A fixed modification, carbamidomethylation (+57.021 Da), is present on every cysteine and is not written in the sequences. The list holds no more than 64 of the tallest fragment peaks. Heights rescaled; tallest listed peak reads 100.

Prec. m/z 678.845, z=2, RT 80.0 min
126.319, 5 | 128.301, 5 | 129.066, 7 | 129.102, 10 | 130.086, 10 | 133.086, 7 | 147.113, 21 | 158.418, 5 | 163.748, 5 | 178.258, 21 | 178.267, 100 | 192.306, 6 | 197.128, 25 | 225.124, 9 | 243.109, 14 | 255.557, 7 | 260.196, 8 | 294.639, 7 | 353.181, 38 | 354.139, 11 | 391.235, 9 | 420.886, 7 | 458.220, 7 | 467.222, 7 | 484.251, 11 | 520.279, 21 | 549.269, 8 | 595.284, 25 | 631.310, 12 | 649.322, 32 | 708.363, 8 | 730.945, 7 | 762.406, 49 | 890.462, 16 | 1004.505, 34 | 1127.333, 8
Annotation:
y1	147.113
y2	260.196
y3	391.235
y4	520.279
y5	649.322
y6	762.406
y7	890.462
y8	1004.505
b2	225.124
b3	353.181
b4	467.222
b5	595.284
b6	708.363
y1-H2O	129.102
y1-NH3	130.086
y5-H2O	631.310
a2	197.128
int(QN)	243.109
int(IQNQ)	484.251
Peptide call: (-17.03)-QIQNQLEEMLK
Est. probability: 99%
PTMs: cyclisation to pyroglutamate on the N-terminus
Theoretical neutral mass: 1355.6755 Da
Explained intensity: 62%
Bond coverage: 9 of 10
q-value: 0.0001
Protein match: BAR/IMD domain-containing adapter protein 2 (BAIAP2, A0A2I3MAF6)
Position in protein: 85-95
Order not shown by the fragments: Q1-I2

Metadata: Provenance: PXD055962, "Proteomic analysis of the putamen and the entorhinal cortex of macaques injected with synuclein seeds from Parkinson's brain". Recorded for this sample: organism: Papio (baboon). The protein sample was treated with trypsin for digestion. Acquisition details: instrument Orbitrap Fusion Lumos, fragmentation HCD.